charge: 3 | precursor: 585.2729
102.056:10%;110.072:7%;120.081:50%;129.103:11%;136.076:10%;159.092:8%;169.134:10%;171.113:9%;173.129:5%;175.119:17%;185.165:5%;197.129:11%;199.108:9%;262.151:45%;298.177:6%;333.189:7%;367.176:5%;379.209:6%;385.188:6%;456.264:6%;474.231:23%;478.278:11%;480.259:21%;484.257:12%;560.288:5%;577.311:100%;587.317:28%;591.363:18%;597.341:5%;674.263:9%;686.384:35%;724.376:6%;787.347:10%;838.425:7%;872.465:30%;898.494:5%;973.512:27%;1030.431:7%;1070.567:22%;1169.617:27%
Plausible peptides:
- DGDKEELENFPFSAR | 99%
Modified residues: none; Molecular formula: C76H112N20O28; Precursor error: +0.8 ppm; Explained intensity: 38%; Cleavages seen: 8 of 14; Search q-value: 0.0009; Measured neutral mass: 1752.797 Da; Peptide ends: one end was not made by the enzyme
Explained peaks:
175.119: y1
333.189: y3
480.259: y4
577.311: y5
724.376: y6
838.425: y7
674.263: b6
787.347: b7
1030.431: b9
560.288: y5-17
102.056: imm. E
120.081: imm. F

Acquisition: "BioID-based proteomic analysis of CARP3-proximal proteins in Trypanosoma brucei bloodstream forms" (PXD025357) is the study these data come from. Material from Trypanosoma brucei was analysed. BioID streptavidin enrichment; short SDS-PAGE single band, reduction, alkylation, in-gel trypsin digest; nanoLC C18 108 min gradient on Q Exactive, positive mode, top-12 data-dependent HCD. Proteins were proteolysed with trypsin. The measurements were made on Q Exactive. Charge deconvolution was applied to those fragments whose charge was readable.